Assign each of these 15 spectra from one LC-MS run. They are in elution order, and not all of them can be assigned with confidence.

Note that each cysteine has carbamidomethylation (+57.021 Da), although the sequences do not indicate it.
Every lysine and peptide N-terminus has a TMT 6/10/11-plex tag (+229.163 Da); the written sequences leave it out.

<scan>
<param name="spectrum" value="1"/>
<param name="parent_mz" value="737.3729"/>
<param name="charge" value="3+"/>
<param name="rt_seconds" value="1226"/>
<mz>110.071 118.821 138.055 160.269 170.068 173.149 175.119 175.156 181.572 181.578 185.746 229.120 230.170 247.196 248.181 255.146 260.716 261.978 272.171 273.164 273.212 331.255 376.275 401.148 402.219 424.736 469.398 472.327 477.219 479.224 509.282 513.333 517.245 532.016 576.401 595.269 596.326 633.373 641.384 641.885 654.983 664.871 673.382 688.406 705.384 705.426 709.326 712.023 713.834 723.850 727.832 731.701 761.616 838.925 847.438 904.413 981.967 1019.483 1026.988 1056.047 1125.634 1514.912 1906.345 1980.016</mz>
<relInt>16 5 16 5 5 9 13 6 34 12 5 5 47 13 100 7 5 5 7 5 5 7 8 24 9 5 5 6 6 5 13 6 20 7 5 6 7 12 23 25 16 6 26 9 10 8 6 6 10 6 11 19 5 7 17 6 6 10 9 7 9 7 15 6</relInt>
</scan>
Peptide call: no reliable match

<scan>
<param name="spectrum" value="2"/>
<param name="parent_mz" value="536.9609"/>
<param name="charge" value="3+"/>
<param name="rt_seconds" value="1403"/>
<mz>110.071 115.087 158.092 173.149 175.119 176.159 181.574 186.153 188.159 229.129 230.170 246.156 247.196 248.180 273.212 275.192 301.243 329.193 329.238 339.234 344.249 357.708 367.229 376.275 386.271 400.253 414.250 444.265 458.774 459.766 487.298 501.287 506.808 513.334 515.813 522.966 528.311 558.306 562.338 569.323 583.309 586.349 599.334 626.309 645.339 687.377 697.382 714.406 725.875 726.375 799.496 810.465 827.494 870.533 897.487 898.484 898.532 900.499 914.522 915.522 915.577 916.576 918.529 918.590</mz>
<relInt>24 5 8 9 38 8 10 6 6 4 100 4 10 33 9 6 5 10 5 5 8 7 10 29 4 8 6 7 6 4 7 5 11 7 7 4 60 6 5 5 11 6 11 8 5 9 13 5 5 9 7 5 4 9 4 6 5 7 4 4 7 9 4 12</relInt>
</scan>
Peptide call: VDGGSSNSGSRK
ID confidence: likely
Peak identities: [(376.275, "y1"), (583.309, "y10++"), (329.238, "b1"), (444.265, "b2"), (501.287, "b3"), (558.306, "b4"), (645.339, "b5"), (301.243, "a1"), (230.170, "intact tag")]

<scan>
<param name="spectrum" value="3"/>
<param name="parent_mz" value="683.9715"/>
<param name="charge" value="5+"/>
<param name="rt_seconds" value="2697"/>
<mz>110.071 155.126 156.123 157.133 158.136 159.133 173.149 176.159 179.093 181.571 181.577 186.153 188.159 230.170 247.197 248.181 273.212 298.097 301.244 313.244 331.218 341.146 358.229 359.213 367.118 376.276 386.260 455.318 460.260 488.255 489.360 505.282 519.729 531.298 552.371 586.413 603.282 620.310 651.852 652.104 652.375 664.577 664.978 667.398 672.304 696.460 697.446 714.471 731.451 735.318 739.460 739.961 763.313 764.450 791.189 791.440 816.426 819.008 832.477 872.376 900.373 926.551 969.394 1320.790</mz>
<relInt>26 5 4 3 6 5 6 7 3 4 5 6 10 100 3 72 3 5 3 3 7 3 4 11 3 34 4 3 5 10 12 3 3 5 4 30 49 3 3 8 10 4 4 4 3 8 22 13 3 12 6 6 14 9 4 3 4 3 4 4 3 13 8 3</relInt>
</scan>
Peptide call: unknown

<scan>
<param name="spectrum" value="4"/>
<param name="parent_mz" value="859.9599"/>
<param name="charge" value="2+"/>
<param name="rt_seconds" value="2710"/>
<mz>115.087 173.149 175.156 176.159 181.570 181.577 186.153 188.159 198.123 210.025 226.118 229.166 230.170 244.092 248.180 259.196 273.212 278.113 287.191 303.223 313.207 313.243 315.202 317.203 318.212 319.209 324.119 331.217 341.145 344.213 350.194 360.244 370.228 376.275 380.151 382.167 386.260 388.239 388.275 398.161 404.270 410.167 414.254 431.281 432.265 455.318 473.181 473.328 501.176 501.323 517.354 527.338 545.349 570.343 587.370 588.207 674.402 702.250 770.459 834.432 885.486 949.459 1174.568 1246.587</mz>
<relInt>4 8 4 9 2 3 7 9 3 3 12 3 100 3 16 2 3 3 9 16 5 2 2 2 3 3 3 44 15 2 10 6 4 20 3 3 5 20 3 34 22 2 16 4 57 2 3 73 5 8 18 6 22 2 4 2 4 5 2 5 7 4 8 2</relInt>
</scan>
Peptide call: not identified

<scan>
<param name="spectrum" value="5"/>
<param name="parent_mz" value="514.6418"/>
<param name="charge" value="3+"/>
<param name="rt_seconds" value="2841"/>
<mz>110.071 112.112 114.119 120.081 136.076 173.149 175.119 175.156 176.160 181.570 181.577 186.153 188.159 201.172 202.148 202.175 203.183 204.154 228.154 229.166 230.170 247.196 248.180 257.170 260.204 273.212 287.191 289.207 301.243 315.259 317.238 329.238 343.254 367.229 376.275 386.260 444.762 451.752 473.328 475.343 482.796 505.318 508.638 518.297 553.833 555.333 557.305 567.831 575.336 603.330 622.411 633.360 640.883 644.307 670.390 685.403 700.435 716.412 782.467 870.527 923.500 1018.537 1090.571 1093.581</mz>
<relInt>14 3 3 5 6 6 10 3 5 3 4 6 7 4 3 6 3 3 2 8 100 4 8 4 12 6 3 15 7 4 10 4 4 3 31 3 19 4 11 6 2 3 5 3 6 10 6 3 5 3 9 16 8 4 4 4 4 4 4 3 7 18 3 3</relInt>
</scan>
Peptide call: no reliable match

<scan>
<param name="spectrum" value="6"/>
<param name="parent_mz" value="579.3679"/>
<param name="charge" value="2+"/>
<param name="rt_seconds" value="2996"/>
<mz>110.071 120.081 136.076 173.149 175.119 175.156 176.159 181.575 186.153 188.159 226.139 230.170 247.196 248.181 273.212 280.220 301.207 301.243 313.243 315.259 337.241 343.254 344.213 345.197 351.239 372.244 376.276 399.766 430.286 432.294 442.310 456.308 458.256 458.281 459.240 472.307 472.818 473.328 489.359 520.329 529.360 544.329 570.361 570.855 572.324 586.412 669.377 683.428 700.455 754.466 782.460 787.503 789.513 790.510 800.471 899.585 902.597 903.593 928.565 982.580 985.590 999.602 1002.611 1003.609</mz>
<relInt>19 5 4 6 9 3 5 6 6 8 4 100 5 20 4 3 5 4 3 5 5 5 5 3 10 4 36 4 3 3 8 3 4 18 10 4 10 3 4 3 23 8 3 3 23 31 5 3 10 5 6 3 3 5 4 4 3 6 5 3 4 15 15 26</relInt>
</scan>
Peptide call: no reliable match

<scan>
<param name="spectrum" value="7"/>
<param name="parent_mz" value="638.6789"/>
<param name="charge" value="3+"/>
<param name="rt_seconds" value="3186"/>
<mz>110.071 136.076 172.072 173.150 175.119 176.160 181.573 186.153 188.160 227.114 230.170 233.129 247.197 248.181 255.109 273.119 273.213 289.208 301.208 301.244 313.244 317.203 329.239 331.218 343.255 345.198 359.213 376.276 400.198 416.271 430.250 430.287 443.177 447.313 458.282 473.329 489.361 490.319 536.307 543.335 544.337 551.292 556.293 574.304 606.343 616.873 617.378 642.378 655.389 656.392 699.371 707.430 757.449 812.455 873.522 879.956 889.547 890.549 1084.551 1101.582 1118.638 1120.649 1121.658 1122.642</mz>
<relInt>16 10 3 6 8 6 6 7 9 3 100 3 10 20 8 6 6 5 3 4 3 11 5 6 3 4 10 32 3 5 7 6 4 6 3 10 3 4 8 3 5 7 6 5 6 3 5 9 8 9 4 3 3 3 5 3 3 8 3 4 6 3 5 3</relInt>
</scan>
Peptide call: no peptide assigned

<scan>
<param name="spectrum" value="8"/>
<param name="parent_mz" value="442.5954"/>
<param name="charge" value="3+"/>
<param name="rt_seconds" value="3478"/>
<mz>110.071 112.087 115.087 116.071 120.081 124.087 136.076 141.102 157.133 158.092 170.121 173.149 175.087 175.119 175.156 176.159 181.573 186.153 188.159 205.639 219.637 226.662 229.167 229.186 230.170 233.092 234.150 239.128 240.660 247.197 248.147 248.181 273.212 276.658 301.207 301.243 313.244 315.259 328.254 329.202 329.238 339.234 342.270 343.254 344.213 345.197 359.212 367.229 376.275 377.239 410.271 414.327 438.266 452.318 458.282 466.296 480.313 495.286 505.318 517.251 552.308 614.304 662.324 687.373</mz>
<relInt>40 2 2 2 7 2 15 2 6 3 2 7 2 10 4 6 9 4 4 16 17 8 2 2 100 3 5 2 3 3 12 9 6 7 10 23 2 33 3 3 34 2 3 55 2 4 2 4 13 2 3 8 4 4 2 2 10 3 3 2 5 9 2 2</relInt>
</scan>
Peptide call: not identified

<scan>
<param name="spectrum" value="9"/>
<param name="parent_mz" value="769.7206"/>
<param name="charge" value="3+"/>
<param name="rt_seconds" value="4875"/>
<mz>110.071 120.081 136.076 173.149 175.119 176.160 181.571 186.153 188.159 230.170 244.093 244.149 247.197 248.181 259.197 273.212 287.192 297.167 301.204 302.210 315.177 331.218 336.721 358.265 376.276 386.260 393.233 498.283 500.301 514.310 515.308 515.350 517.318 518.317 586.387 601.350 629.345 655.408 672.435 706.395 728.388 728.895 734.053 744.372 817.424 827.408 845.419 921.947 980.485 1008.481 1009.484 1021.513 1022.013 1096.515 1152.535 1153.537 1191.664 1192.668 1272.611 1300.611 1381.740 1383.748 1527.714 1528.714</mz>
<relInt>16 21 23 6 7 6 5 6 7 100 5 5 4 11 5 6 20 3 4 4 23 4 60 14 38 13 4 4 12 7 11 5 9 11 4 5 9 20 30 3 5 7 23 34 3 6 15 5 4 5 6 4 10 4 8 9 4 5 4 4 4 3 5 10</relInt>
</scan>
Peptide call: unknown

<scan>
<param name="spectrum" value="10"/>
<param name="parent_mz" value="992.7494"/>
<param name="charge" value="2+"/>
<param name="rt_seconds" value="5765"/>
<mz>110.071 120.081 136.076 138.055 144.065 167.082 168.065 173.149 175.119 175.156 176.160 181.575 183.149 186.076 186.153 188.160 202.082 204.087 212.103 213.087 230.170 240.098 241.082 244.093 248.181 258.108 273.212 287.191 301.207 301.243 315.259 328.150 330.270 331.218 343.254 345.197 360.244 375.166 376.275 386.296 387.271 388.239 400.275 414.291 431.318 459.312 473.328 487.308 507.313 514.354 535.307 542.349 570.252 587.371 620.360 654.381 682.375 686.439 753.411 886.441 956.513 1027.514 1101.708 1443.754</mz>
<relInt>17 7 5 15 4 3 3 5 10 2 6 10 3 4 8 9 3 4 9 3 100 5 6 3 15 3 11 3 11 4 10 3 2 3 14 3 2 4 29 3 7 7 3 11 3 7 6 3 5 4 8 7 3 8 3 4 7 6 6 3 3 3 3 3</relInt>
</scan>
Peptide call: no confident match

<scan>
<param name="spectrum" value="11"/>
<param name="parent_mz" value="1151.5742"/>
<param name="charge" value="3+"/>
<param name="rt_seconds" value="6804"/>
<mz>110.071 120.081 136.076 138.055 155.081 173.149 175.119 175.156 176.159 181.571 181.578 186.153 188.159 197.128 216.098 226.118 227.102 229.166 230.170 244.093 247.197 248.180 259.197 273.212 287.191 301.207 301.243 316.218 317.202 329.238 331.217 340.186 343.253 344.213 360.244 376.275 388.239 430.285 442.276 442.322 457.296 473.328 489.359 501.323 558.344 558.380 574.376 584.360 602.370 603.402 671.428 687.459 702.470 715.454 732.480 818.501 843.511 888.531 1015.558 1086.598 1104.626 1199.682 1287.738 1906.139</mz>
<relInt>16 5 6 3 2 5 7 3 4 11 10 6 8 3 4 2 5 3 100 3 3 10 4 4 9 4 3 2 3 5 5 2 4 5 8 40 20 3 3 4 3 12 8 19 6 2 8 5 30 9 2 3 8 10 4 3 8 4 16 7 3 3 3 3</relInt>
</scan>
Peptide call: no reliable match

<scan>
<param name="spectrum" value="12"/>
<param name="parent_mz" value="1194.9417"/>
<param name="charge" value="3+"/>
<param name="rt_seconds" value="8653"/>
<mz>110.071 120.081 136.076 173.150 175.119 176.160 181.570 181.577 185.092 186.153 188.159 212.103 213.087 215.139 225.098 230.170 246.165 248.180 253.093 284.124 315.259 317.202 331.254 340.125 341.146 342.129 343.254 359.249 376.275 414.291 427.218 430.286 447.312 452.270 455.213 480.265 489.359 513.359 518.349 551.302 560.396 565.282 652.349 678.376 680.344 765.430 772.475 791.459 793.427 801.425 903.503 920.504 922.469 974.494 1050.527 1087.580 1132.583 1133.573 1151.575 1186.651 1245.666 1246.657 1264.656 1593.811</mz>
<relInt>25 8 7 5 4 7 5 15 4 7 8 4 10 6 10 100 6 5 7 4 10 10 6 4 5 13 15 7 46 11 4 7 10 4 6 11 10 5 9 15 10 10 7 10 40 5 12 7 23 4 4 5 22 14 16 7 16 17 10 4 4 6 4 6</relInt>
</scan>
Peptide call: none found
Part of the spectrum fits: SYAEIEQTITLDHSEGFSVLPDELCAAK (3+, m/z 1194.61): y1 376.275, y2 447.312, b2 480.265, y3 518.349, b3 551.302, y4 678.376, b4 680.344, y5 791.459, b5 793.427, y6 920.504, b6 922.469, b7 1050.527, y8 1132.583, b8 1151.575, y9 1245.666, b9 1264.656, b12 1593.811

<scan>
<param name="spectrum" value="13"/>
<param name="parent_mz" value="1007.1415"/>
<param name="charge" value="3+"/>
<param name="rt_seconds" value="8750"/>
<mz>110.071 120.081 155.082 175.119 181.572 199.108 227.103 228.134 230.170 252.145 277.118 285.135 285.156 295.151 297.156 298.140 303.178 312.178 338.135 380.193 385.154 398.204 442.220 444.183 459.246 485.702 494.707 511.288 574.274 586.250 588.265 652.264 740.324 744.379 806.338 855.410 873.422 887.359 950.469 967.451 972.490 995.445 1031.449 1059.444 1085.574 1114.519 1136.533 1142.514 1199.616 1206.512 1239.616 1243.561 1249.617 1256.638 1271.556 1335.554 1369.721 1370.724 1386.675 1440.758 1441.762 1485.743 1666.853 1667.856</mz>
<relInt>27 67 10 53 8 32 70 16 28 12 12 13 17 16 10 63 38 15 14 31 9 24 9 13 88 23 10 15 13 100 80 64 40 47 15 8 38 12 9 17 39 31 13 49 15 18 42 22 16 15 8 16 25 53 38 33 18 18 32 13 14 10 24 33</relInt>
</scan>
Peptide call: unknown

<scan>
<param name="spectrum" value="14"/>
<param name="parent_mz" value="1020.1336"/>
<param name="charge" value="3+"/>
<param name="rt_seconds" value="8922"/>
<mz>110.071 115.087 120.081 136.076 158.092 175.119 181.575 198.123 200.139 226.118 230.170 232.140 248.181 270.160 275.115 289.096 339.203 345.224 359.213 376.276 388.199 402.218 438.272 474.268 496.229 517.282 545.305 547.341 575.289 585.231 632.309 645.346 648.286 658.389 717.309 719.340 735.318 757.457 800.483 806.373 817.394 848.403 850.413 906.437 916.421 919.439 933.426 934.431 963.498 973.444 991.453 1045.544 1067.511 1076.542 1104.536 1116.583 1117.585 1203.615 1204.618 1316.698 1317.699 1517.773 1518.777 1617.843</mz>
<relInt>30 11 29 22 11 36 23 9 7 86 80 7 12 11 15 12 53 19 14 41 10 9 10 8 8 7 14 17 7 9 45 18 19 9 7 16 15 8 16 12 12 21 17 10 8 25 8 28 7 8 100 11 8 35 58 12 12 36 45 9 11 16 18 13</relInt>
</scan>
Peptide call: no peptide assigned

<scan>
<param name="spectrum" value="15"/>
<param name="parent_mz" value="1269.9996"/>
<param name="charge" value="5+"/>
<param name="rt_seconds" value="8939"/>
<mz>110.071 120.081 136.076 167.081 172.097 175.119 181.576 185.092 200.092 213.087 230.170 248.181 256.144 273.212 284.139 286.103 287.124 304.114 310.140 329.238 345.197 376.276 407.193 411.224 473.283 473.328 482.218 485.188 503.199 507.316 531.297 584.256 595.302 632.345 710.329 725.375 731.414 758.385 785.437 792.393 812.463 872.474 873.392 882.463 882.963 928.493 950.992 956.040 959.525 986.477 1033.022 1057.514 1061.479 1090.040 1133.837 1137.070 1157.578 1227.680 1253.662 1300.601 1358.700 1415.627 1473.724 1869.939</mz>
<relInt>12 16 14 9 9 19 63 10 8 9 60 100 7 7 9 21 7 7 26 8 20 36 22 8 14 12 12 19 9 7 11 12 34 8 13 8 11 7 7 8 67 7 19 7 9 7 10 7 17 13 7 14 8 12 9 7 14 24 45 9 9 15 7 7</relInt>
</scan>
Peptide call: unidentified

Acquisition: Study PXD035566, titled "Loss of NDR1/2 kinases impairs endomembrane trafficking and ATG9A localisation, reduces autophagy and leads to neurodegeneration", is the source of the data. The sample was taken from Mus musculus. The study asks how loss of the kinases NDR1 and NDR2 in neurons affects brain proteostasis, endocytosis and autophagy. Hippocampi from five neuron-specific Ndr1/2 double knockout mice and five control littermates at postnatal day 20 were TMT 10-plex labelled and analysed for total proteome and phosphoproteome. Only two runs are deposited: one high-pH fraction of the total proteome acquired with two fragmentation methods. Conditions of this sample: strain: C57BL/6J background; material: hippocampus; time: postnatal day 20; extract: total proteome (phospho-enrichment flow-through), high-pH reversed-phase fraction; tmt mix: 5 control and 5 Ndr1/2 double knockout hippocampi; fraction: high-pH fraction 4. Protease for the digest: trypsin. Instrument: Orbitrap Eclipse (fragmentation by HCD).